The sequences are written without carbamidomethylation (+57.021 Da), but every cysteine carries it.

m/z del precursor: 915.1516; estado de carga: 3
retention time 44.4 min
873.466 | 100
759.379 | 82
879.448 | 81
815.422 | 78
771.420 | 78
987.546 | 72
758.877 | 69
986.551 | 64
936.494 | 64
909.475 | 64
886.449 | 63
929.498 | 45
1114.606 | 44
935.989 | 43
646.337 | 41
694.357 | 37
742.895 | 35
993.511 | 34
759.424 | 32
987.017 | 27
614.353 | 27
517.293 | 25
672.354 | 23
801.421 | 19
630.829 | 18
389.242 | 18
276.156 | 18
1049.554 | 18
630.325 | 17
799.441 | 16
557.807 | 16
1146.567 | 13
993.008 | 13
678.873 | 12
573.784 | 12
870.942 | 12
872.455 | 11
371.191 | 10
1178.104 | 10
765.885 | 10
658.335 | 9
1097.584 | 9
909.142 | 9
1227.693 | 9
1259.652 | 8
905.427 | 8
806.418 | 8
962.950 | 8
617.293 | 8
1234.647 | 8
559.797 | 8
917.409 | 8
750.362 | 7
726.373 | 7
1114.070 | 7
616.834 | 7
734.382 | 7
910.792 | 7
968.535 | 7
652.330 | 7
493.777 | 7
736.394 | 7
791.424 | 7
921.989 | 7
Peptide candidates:
1) IKDDSLVDPYIQELQLNLEQIEK, confident
Modifications: none | Formula: C122H199N29O42 | Cleavages seen: 15 of 22 | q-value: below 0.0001
Ion assignments: y7 at 873.466 | b13(2+) M+1 at 759.379 | b15(2+) at 879.448 | b14(2+) at 815.422 | b7 at 771.420 | y8 M+1 at 987.546 | b13(2+) at 758.877 | y8 at 986.551 | b16(2+) M+1 at 936.494 | p-NH3(3+) at 909.475 | b8 at 886.449 | y15(2+) at 929.498 | y9 at 1114.606 | b16(2+) at 935.989 | y5 at 646.337 | b12(2+) at 694.357 | y12(2+) at 742.895 | y6 at 759.424 | y16(2+) at 987.017 | y10(2+) at 614.353 | y4 at 517.293 | b6 at 672.354 | b11(2+) M+1 at 630.829 | y3 at 389.242 | y2 at 276.156 | b18(2+) at 1049.554 | b11(2+) at 630.325 | y13(2+) at 799.441 | y9(2+) at 557.807 | b10 at 1146.567 | b17(2+) at 993.008 | y11(2+) at 678.873 | b10(2+) at 573.784 | b15-NH3(2+) at 870.942 | y14-NH3(2+) at 872.455 | internal IQE at 371.191 | b20(2+) at 1178.104 | y9-NH3 at 1097.584 | p-H2O(3+) at 909.142 | y10 at 1227.693 | b11 at 1259.652 | b14-H2O(2+) at 806.418 | b21(2+) at 1234.647 | b13-NH3(2+) at 750.362 | b19(2+) at 1114.070 | y12-NH3(2+) at 734.382 | y8-H2O at 968.535 | y8(2+) at 493.777

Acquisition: Biological source: Flavobacterium sp. F52. Sample details: strain: DSM2064 (UW101); material: whole cells; medium: minimal A medium with xyloglucan. Protease for the digest: trypsin. The mass spectrometer used for acquisition was Orbitrap Fusion.